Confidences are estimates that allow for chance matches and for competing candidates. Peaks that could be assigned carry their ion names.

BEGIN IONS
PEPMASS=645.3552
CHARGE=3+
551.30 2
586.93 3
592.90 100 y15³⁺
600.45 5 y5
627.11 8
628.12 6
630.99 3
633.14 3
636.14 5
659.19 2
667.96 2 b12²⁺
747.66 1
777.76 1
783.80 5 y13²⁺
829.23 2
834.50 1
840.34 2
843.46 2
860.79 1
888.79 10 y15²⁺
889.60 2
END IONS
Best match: GTPIARPLFFSFPQDIK
Conf.: 0.90
Molecular formula: C93H140N22O23; Backbone bonds with an ion: 3 of 16; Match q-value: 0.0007; Neutral mass: 1933.044 Da

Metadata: The material is from Populus tremula x Populus alba. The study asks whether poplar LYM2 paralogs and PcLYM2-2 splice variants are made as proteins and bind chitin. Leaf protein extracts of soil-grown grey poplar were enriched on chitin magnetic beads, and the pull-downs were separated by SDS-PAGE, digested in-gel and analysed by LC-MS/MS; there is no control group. The sample: strain: INRA 717-1B4; material: leaf; extract: chitin bead affinity pull-down, SDS-PAGE gel slice in-gel tryptic digest. The peptides result from digestion with trypsin. For these measurements the instrument was LTQ Orbitrap Velos. Expect fragment mass errors of up to 0.5 m/z.